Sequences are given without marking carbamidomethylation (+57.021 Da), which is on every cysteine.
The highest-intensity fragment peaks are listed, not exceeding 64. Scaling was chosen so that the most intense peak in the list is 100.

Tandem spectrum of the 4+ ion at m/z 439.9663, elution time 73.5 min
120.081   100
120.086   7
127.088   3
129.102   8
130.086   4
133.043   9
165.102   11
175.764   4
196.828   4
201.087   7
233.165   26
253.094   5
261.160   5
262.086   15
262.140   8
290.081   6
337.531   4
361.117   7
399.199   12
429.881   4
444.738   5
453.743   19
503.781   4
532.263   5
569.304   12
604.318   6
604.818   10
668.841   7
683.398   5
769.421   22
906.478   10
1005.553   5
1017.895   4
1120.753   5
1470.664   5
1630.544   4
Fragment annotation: y2 +DK = 262.140, y3 +H = 399.199, y5 +GL = 569.304, y7 +SL = 769.421, y8 +H = 906.478, y8++ = 453.743, y9 +V = 1005.553, y11++ +AM = 604.318, y12++ +E = 668.841, b2 +LF = 261.160, y1-H2O = 129.102, y1-NH3 = 130.086, y8-H2O++ = 444.738, a2 = 233.165, internal-EA = 201.087, internal-HD = 253.094, internal-CE-CO = 262.086, internal-CE = 290.081, internal-CEA = 361.117, F immonium = 120.081, C(cam) immonium = 133.043
Top hit: LFCEAMVHSLGLHDK
Confidence in the match: almost certain, 99%
Alternatives: n/a
Molecular formula: C77H121N21O22S2; Monoisotopic mass: 1755.8436 Da

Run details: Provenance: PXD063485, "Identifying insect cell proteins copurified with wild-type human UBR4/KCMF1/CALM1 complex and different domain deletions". Species sampled: Trichoplusia ni. Recorded for this sample: strain: High Five cells; material: purified recombinant human UBR4/KCMF1/CALM1 complex with copurified insect proteins; extract: HisTrap affinity and size-exclusion purification. Proteolytic enzyme: trypsin. MS instrument: Orbitrap Exploris 480 | fragmentation: HCD.